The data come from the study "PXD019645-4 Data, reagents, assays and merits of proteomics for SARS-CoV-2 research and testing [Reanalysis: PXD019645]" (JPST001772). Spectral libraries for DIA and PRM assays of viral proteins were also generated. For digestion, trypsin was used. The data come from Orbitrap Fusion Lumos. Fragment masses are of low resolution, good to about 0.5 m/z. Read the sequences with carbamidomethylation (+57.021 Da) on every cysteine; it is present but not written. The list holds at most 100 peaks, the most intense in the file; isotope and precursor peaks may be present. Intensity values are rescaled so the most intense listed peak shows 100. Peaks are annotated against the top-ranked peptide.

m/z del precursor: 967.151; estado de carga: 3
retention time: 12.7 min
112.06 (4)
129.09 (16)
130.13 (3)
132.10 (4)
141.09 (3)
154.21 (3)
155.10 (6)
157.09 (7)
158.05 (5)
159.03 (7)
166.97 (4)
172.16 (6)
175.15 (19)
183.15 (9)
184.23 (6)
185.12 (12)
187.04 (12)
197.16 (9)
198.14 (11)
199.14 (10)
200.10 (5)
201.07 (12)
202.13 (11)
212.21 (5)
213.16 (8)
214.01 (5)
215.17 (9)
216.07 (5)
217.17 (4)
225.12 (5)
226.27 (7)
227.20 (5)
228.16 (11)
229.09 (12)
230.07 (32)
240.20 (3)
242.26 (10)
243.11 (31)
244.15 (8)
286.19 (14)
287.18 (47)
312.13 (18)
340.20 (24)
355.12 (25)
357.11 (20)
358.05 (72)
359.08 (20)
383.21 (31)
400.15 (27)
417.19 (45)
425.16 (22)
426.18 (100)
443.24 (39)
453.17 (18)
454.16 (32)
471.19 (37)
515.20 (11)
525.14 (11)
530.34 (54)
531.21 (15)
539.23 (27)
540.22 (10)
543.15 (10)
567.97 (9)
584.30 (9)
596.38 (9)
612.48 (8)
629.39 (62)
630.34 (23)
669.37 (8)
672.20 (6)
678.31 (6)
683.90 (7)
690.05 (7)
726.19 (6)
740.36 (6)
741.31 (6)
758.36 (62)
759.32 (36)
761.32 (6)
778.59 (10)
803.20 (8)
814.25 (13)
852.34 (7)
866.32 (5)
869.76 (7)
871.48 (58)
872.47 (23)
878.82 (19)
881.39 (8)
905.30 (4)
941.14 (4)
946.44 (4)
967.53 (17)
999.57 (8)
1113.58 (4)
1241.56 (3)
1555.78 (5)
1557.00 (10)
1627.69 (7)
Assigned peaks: 175.15 y1 +R, 417.19 y3 +NQ, 530.34 y4 +L, 629.39 y5 +V, 758.36 y6 +E, 871.48 y7 +L, 999.57 y8 +K, 1113.58 y9 +N, 1555.78 y13, 778.59 y13^2, 814.25 y14^2 +A, 543.15 y14^3, 878.82 y15^2 +E, 129.09 b2 +AG, 243.11 b3 +N, 358.05 b4 +D, 471.19 b5 +L, 584.30 b6 +I, 357.11 b7^2 +E, 157.09 y1-18, 286.19 y2-17, 400.15 y3-17, 740.36 y6-18, 741.31 y6-17, 225.12 b3-18, 340.20 b4-18, 453.17 b5-18, 454.16 b5-17, 215.17 a3, 443.24 a5, 359.08 b4 13C, 531.21 y4 13C, 630.34 y5 13C, 759.32 y6 13C, 872.47 y7 13C
Putative peptide: AGNDLIESSAGEEASNLQNKLEVLNQR
P(correct): 99%
Explained intensity: 55%
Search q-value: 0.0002
Residues the ladder does not order: A1-G2, S8-E12, S15-Q18, N25-Q26